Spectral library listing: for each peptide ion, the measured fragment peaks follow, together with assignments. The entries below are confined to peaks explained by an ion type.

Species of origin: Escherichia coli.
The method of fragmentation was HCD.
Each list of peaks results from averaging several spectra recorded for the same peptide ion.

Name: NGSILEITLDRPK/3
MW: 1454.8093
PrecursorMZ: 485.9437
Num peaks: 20
102.056 18 imm E
129.103 100 y1-H2O
130.087 25 y1-NH3
144.078 11 a2
147.114 39 y1
172.073 21 b2
241.094 13 b3-H2O
244.167 22 y2
355.163 13 b4-NH3
365.220 15 y6 2+
400.272 20 y3
421.763 15 y7 2+
477.279 20 y8-H2O 2+
515.297 40 y4
542.826 32 y9 2+
628.382 48 y5
729.430 87 y6
842.516 38 y7
971.558 26 y8
1084.644 10 y9
Match confidence: 0.99

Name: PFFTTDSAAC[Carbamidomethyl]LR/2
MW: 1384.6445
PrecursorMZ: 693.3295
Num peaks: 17
120.081 68 imm F
158.093 8 y1-NH3
159.077 5 int(SA)
175.119 25 y1
217.082 7 int(TD)
217.134 100 a2
245.128 72 b2
249.124 12 int(FT)
392.196 12 b3
519.273 5 y4
590.306 5 y5
677.340 30 y6
792.364 20 y7
893.413 27 y8
994.461 34 y9
1141.529 49 y10
1288.592 15 y11
Match confidence: 0.99

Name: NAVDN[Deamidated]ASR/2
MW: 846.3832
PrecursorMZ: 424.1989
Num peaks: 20
158.090 92 a2
175.117 31 y1
186.085 48 b2
187.070 5 int(N[Deamidated]A)
245.121 6 y2-NH3
262.149 10 y2
267.142 7 b3-H2O
268.127 10 b3-NH3
285.152 21 b3
333.184 78 y3
415.194 16 precursor-H2O 2+
430.199 8 y4-H2O
431.185 9 y4-NH3
448.210 85 y4
545.231 6 y5-H2O
546.211 5 y5-NH3
563.237 100 y5
645.281 7 y6-NH3
662.306 70 y6
733.334 12 y7
Match confidence: 0.99

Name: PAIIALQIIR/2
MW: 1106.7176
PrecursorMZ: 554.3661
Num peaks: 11
141.102 37 a2
169.097 100 b2
175.119 10 y1
282.181 52 b3
466.301 7 b5
529.346 12 y4
642.428 25 y5
713.466 69 y6
826.550 70 y7
939.635 45 y8
1010.671 27 y9
Match confidence: 0.99